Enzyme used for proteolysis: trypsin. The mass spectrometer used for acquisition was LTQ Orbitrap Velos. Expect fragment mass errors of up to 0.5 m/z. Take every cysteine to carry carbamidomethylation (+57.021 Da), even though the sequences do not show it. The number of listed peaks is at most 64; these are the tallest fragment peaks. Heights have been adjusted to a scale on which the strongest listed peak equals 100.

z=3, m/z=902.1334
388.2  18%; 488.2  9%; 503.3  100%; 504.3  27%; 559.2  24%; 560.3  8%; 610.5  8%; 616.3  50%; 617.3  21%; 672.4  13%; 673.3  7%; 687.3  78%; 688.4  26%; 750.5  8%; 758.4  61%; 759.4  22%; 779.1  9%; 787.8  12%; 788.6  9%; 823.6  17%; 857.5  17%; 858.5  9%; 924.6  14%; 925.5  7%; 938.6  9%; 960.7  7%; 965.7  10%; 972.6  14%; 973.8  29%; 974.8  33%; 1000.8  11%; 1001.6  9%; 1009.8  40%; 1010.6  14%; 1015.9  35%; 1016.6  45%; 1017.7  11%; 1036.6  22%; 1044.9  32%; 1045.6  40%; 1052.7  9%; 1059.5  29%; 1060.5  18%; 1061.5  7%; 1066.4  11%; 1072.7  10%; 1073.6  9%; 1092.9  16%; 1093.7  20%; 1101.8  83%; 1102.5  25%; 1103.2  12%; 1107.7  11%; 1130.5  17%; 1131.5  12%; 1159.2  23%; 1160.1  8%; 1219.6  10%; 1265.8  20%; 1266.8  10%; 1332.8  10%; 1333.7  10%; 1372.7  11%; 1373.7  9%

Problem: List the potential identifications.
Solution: SHLAELVANAAAAINQASDVAALDNVR
Probability: 0.99
Also possible: none close

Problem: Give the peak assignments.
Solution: 503.3 = y4, 1101.8 = b23^2, 687.3 = y6, 758.4 = y7, 616.3 = y5, 1009.8 = b21^2, 1044.9 = b22^2, 1059.5 = y10, 973.8 = b20^2, 504.3 = y4 iso1, 688.4 = y6 iso1, 1159.2 = b24^2, 759.4 = y7 iso1, 617.3 = y5 iso1, 1265.8 = b26^2, 388.2 = y3, 823.6 = b17^2, 1130.5 = y11, 857.5 = y8, 972.6 = y9, 924.6 = b19^2, 787.8 = b16^2, 1372.7 = y13, 1332.8 = b14, 1333.7 = b14 iso1, 1219.6 = b13, 1373.7 = y13 iso1, 858.5 = y8 iso1, 779.1 = y15^2 or b16-H2O^2, 610.5 = b13^2, 750.5 = b7

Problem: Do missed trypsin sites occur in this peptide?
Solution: None were missed.